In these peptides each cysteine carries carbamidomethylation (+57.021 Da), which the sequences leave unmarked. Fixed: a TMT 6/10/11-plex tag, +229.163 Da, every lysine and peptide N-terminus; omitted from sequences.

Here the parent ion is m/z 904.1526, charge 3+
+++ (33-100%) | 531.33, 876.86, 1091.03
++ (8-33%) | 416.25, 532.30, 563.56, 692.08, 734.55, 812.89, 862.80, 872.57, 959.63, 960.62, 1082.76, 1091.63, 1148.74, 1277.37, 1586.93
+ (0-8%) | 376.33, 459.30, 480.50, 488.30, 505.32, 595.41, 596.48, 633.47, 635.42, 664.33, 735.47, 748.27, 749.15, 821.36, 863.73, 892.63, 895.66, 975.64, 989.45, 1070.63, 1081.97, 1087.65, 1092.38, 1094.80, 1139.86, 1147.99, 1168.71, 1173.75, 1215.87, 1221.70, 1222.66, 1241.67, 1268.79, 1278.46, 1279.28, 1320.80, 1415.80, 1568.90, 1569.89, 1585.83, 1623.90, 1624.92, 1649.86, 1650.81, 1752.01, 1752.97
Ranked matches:
  ADDPLRLDQELQQPQTQEK, 99%
PTMs: only the fixed ones | Chemical formula: C110[13C]8H194N30[15N]2O40 | Explained intensity: 64% | Backbone bonds with an ion: 12 of 18 | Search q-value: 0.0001 | From protein: TP53-binding protein 1 (TP53BP1, Q12888) | Residues: 840-858 | Taxon: Homo sapiens | Neutral mass: 2709.436 Da | Order taken from the database: A1-D2, P4-D8, Q9-E10
What each peak is:
y1 +K 376.33
y2 +E 505.32
y3 +Q 633.47
y4 +T 734.55
y5 +Q 862.80
y6 +P 959.63
y6(2+) 480.50
y7 +Q 1087.65
y8 +Q 1215.87
y11 +QEL 1585.83
y16(2+) 1091.03
b2 +AD 416.25
b3 +D 531.33
b8(2+) 563.56
b10(2+) +QE 692.08
b12 +LQ 1623.90
b12(2+) 812.89
b13 +Q 1752.01
b13(2+) 876.86
y2-NH3 488.30
y7-NH3 1070.63
y11-NH3 1568.90
b3 M+1 532.30
y4 M+1 735.47
y5 M+1 863.73
y6 M+1 960.62
y11-NH3 M+1 1569.89
b12 M+1 1624.92

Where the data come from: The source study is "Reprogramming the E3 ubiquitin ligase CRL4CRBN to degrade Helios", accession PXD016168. The sample was sourced from Homo sapiens. Experimental condition: run type: fraction series; strain: Jurkat; material: cells; health: T-cell acute lymphoblastic leukemia cell line; time: 4 hours; tmt channels: vehicle (DMSO) x3, ALV1 1 µM, ALV2 1 µM; fraction: 12. The proteins had been digested by trypsin. Data were collected with CID fragmentation on Orbitrap Fusion Lumos. MS2 resolution: low (0.5 m/z tolerance).